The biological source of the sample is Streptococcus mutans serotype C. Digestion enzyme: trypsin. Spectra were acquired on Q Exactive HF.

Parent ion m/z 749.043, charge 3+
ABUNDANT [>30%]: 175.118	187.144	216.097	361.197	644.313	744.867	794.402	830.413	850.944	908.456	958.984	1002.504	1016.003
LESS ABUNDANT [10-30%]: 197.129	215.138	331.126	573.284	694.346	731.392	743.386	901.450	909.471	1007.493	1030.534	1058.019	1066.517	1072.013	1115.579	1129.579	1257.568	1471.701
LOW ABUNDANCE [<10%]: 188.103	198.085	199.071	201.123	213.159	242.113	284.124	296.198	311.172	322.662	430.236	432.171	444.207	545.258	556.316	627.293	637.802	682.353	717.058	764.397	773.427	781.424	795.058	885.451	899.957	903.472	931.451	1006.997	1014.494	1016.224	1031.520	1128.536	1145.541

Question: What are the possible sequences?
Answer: {"LTNTDIVTLENEEAELRER": "high, 90%"}

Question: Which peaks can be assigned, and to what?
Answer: 175.118 [y1], 773.427 [y6], 1031.520 [y8], 1145.541 [y9], 573.284 [y9++], 637.802 [y10++], 694.346 [y11++], 744.867 [y12++], 794.402 [y13++], 850.944 [y14++], 908.456 [y15++], 958.984 [y16++], 1016.003 [y17++], 1066.517 [y18++], 215.138 [b2], 430.236 [b4], 545.258 [b5], 556.316 [y4-NH3], 885.451 [y7-NH3], 1014.494 [y8-NH3], 1128.536 [y9-NH3], 1257.568 [y10-NH3], 1471.701 [y12-NH3], 899.957 [y15-NH3++], 1006.997 [y17-H2O++], 1007.493 [y17-NH3++], 1058.019 [y18-NH3++], 197.129 [b2-H2O], 311.172 [b3-H2O], 187.144 [a2], 743.386 [parent-NH3+++], 188.103 [internal TN-CO], 198.085 [internal TN-H2O], 201.123 [internal VT], 213.159 [internal IV], 216.097 [internal TN], 331.126 [internal NTD], 432.171 [internal TNTD], 444.207 [internal NTDI]

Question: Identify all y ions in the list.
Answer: y1, y6, y8, y9, y10, y11, y12, y13, y14, y15, y16, y17 and y18.

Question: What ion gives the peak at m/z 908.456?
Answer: Assignment for m/z 908.456: y15++, i.e. the last 15 residues (DIVTLENEEAELRER), charge 2+.

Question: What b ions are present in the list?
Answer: b2, b4 and b5.

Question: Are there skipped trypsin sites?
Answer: Missed cleavage count: 1; located after R17.